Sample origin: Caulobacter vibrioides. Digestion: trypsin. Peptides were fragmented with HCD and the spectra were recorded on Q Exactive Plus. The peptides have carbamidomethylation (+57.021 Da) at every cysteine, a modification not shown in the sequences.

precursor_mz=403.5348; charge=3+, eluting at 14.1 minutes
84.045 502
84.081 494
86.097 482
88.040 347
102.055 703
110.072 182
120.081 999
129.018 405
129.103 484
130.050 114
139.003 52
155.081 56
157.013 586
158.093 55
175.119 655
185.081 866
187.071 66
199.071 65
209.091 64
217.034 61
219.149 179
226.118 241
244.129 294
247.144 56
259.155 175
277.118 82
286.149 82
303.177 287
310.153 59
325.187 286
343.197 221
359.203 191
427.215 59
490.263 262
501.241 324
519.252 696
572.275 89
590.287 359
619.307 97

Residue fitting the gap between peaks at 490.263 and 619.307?
For a gap of 129.044, the match is glutamate (E), with residue mass 129.043.

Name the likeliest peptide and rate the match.
1) DKVFEADTQR, 99%

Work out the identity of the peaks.
imm. E-H2O at 84.05; imm. K-NH3 at 84.08; a1 at 88.04; imm. E at 102.06; imm. F at 120.08; y1-NH3 at 158.09; y1 at 175.12; int(AD) at 187.07; int(VF-CO) at 219.15; b2-H2O at 226.12; b2 at 244.13; int(VF) at 247.14; int(FE) at 277.12; y2-NH3 at 286.15; y2 at 303.18; b3-H2O at 325.19; b3 at 343.20; b4 at 490.26; y4-H2O at 501.24; y4 at 519.25; y5-H2O at 572.28; y5 at 590.29; b5 at 619.31

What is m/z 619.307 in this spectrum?
What appears at m/z 619.307 is b5, namely the first 5 residues (DKVFE), charge 1+.

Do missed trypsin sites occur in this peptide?
Total missed: 1 (after K2).

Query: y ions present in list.
y1, y2, y4 and y5.

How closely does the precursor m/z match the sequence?
The deviation from the calculated m/z of 403.5350 is -0.6 ppm.